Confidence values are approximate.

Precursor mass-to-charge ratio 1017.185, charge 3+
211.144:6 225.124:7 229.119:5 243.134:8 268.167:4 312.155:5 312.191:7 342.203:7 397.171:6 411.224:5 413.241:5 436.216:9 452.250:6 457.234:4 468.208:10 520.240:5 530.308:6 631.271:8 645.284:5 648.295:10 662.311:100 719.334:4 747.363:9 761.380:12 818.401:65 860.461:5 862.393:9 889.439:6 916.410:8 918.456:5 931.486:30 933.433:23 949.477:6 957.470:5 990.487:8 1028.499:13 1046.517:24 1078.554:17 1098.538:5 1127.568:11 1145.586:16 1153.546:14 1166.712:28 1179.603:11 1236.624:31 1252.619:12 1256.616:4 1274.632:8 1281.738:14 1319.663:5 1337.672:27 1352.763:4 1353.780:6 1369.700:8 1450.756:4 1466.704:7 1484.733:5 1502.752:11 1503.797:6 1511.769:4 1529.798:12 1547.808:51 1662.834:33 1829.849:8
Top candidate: QVADAYVDALVELDPITGTFLGVPESSSR, 0.99
Chemical formula: C135H213N33O47 | Monoisotopic mass: 3048.5292 Da | Bond coverage: 19 of 28 | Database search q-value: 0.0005 | Protein match: DUF885 domain-containing protein (SRIMR7_37235, A0ABY3ZEA7) | Species: Streptomyces rimosus | Order not shown by the fragments: Q1-Y6, P24-E25, S26-R29
Explained peaks:
211.144 6 internal PI
225.124 7 internal EL-H2O
229.119 5 internal VE
243.134 8 internal EL
268.167 4 ?
312.155 5 ?
312.191 7 internal PIT
342.203 7 internal LVE
397.171 6 b4-NH3
411.224 5 ?
413.241 5 internal ALVE
436.216 9 y4
452.250 6 ?
457.234 4 internal VELD
468.208 10 b5-NH3
520.240 5 ?
530.308 6 ?
631.271 8 b6-NH3
645.284 5 y6-NH3
648.295 10 b6
662.311 100 y6
719.334 4 ?
747.363 9 b7
761.380 12 y7
818.401 65 y8
860.461 5 ?
862.393 9 b8
889.439 6 ?
916.410 8 b9-NH3
918.456 5 ?
931.486 30 y9
933.433 23 b9
949.477 6 ?
957.470 5 ?
990.487 8 ?
1028.499 13 b10-H2O
1046.517 24 b10
1078.554 17 y10
1098.538 5 ?
1127.568 11 b11-H2O
1145.586 16 b11
1153.546 14 ?
1166.712 28 ?
1179.603 11 y11
1236.624 31 y12
1252.619 12 ?
1256.616 4 b12-H2O
1274.632 8 b12
1281.738 14 ?
1319.663 5 y13-H2O
1337.672 27 y13
1352.763 4 ?
1353.780 6 ?
1369.700 8 b13-H2O
1450.756 4 y14
1466.704 7 ?
1484.733 5 b14-H2O
1502.752 11 b14
1503.797 6 ?
1511.769 4 ?
1529.798 12 y15-H2O
1547.808 51 y15
1662.834 33 y16
1829.849 8 ?

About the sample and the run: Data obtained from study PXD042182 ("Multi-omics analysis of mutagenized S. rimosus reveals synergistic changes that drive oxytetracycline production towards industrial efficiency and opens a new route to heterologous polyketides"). The analysed material came from Streptomyces rimosus subsp. rimosus. Peptides were produced with trypsin as the protease. Recorded on Q Exactive HF. The software merged each recognised isotope cluster into one peak at charge 1.